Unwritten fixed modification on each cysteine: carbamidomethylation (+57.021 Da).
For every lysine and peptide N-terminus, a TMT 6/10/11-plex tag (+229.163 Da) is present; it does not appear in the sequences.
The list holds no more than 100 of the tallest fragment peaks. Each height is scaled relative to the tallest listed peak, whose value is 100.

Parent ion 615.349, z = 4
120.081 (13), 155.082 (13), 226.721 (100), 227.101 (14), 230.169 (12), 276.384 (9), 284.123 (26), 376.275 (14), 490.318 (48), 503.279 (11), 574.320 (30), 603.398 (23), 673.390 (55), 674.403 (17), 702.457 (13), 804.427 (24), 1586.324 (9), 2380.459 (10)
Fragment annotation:
m/z 376.275: y1
m/z 490.318: y2
m/z 603.398: y3
m/z 702.457: y4
m/z 503.279: b2
m/z 574.320: b3
m/z 673.390: b4
m/z 804.427: b5
m/z 155.082: int GP
m/z 227.101: int PE
m/z 284.123: int GPE
m/z 230.169: cleaved tag
m/z 674.403: b4 iso1
Putative IDs: {"LCAVMLDTVGPELQVINK": "fairly confident"}
Mods: only the fixed ones
Formula: C103[13C]8H190N24[15N]2O31S2
Calculated mass: 2457.3741 Da
Explained intensity: 68%
Cleavages seen: 8 of 17
Order not shown by the fragments: L1-C2, L6-Q14

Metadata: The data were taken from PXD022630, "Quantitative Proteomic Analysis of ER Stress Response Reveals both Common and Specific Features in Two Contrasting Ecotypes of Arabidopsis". The sample derives from Arabidopsis thaliana. Sample details: material: whole seedlings. Digestion protease: trypsin. The mass spectrometer used was Q Exactive, with HCD as the fragmentation method.